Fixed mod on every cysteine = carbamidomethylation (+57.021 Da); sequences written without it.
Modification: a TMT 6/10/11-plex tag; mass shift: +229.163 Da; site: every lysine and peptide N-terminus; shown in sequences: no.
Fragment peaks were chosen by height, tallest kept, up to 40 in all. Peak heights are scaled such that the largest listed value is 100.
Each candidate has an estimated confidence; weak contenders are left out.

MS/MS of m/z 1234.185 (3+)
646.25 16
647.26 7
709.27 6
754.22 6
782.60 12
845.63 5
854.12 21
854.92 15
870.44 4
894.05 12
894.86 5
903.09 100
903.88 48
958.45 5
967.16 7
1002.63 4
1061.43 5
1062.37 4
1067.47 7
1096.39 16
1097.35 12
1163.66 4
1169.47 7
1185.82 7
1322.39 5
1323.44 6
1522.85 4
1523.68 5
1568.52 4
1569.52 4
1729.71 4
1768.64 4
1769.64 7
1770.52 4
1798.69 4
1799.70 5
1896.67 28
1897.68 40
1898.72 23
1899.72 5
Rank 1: no confident match
Observed mass: 3699.533 Da

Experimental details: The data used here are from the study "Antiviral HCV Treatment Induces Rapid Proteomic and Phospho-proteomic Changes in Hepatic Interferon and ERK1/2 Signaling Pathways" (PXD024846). The sample was taken from Homo sapiens. Recorded for this sample: material: liver biopsy; clinical group: chronic hepatitis C virus infection; treatment: before and after direct-acting antiviral therapy mixed in TMT plex. Spectra from Orbitrap Fusion. Low-resolution MS/MS; allow 0.5 m/z on fragment masses.